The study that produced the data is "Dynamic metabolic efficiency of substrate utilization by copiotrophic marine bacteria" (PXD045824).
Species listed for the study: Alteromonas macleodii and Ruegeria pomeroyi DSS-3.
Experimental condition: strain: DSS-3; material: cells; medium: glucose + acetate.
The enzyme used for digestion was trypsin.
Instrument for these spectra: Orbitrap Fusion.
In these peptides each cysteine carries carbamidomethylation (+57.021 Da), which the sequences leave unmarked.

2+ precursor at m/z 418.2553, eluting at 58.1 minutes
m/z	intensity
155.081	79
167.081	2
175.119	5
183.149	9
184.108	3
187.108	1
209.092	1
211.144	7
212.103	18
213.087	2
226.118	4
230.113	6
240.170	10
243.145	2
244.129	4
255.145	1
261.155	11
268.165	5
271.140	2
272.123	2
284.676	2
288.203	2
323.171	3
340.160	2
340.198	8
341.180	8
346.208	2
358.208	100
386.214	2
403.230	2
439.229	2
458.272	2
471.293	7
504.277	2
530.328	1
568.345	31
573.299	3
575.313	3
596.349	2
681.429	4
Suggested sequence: GPIPLPNK
ID confidence: near certain
Modifications: none; Precursor error: -0.3 ppm; Protein match: Small ribosomal subunit protein uS10 (rpsJ, Q5LLU5); Location: 38-45; Species: Ruegeria pomeroyi
Identified fragments: 155.081 b2 | 183.149 PI-CO internal | 184.108 PN-CO internal | 211.144 PI internal | 212.103 PN internal | 240.170 a3 | 243.145 y2-H2O | 244.129 y2-NH3 | 261.155 y2 | 268.165 b3 | 284.676 y5^2 | 340.198 y3-H2O | 341.180 y3-NH3 | 358.208 y3 | 471.293 y4 | 568.345 y5 | 681.429 y6